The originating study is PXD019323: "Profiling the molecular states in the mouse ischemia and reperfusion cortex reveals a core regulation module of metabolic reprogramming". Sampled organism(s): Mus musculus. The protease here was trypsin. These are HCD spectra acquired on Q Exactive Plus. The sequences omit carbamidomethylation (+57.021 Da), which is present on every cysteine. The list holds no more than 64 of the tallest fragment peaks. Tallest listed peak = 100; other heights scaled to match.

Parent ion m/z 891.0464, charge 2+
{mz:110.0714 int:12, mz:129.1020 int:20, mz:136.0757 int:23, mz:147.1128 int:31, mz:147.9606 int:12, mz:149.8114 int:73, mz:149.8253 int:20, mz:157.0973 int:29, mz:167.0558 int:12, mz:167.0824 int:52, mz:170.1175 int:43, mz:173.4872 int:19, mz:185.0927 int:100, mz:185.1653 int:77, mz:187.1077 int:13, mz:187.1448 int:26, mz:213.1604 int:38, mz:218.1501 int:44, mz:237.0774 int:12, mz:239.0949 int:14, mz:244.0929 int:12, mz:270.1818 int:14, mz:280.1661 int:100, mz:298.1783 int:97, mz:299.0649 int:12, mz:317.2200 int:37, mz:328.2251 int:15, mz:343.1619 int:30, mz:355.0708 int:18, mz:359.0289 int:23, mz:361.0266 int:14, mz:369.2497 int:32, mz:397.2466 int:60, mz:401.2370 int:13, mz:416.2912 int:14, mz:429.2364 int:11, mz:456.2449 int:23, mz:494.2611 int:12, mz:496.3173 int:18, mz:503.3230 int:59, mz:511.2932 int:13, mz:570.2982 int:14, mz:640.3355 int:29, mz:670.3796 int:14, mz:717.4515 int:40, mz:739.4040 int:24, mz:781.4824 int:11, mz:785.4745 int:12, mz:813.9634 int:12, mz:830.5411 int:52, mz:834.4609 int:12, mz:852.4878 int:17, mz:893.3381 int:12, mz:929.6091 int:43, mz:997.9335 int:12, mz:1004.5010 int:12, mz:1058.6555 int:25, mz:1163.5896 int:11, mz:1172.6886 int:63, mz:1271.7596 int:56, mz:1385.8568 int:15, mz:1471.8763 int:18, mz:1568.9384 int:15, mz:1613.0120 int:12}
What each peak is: {"129.1020": "y1-H2O", "147.1128": "y1", "185.1653": "a2", "213.1604": "b2", "218.1501": "y2", "270.1818": "internal VVA", "280.1661": "internal LPS-H2O", "298.1783": "internal LPS", "317.2200": "y3", "343.1619": "internal VNE", "369.2497": "a4", "397.2466": "b4", "416.2912": "y4", "456.2449": "internal IVNE", "503.3230": "y5", "511.2932": "internal PSIVN", "640.3355": "internal PSIVNE", "717.4515": "y6", "830.5411": "y7", "834.4609": "b8-H2O", "852.4878": "b8", "929.6091": "y8", "1058.6555": "y9", "1172.6886": "y10", "1271.7596": "y11", "1471.8763": "y13", "1568.9384": "y14"}
Putative peptide: VLPSIVNEVLK[hydroxyisobutyryl]SVVAK
Chance of being right: 90%
Modified residues: hydroxyisobutyrylation on K11; Chemical formula: C82H145N19O24; Theoretical neutral mass: 1780.0710 Da; Precursor mass error: +4.1 ppm; Matched intensity: 58%; Protein: Prohibitin-2 (Phb2, O35129); Position in protein: 132-147; Order not fixed by the main ion series: V1-L2